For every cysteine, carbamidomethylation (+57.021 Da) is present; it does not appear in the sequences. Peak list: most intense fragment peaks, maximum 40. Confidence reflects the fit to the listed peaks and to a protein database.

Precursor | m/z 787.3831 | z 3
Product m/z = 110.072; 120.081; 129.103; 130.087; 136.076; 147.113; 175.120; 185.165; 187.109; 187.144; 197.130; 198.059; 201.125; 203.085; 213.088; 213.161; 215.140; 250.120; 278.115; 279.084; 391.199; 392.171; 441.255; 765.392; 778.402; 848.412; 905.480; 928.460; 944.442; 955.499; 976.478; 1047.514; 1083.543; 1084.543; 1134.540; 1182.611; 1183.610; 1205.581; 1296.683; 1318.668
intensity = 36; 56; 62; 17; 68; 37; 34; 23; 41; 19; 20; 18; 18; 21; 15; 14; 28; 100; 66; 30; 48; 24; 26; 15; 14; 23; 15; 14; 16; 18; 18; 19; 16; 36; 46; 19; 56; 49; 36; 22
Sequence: MM[Oxidation]ILYCTLLASAQSEAEKER
Assignment confidence: 60%
Runners-up: M[Oxidation]MILYCTLLASAQSEAEKER (40%)
Localization is not certain.
Taxon: Homo sapiens; Precursor neutral mass: 2359.127 Da
Explained peaks (best match):
m/z 136.076: Y immonium
m/z 175.120: y1
m/z 279.084: b2
m/z 392.171: b3
m/z 441.255: b4-CH4SO
m/z 848.412: y7
m/z 928.460: y16++
m/z 976.478: y8
m/z 1047.514: y9
m/z 1134.540: y10
m/z 1205.581: y11
m/z 1318.668: y12

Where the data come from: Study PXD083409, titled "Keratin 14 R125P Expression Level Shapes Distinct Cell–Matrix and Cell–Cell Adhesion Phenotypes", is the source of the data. The sample under study is from Homo sapiens. Sample conditions: material: integrin adhesion complexes from keratinocytes; time: 72 h culture; extract: DTBP-crosslinked integrin adhesion complex isolation, in-gel trypsin digestion. The protein sample was treated with trypsin for digestion. The mass spectrometer used for acquisition was Q Exactive HF.